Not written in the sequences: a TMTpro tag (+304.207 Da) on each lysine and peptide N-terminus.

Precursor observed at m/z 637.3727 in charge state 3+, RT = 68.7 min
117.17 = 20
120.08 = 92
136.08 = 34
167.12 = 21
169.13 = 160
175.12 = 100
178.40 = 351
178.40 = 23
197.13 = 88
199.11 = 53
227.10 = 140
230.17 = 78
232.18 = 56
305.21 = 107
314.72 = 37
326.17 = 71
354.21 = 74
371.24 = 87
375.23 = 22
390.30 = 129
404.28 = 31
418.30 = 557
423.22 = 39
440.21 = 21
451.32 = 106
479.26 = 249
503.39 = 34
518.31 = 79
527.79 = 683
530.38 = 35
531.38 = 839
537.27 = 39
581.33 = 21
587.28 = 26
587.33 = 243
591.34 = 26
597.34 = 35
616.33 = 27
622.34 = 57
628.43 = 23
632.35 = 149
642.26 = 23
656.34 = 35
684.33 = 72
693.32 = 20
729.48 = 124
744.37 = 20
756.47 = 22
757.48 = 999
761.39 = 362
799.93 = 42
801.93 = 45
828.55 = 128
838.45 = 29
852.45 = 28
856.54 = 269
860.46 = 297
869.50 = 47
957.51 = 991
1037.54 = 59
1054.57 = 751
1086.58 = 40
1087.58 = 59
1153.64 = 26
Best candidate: ILPEVPPVENFPVR
Probability: 0.99
Precursor error: -1.8 ppm | Share of listed intensity explained: 83% | Cleavages seen: 12 of 13 | Taxon: Saccharomyces cerevisiae | Measured neutral mass: 1909.096 Da | Cleavage: one end was not made by the enzyme
Matched peaks:
* 757.48 = b4
* 957.51 = y8
* 531.38 = b2
* 1054.57 = y9
* 527.79 = y9^2+
* 418.30 = b1
* 761.39 = y6
* 860.46 = y7
* 856.54 = b5
* 479.26 = y8^2+
* 169.13 = internal VP-CO
* 632.35 = y5
* 227.10 = internal PE
* 390.30 = a1
* 828.55 = a5
* 729.48 = a4
* 305.21 = cleaved tag
* 175.12 = y1
* 120.08 = immonium F
* 197.13 = internal VP
* 371.24 = y3
* 518.31 = y4
* 354.21 = y3-NH3
* 684.33 = internal PPVENF
* 326.17 = internal PEV
* 1037.54 = y9-NH3
* 199.11 = internal PE-CO
* 537.27 = internal PPVEN
* 423.22 = internal PEVP
* 503.39 = a2
* 587.28 = internal PVENF
* 1153.64 = y10
* 628.43 = b3
* 440.21 = internal PVEN
* 744.37 = y6-NH3

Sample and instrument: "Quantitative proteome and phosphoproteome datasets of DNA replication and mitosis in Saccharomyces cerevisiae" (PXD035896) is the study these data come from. Species of origin: Saccharomyces cerevisiae. Cleaved with trypsin. Precursors were fragmented using HCD.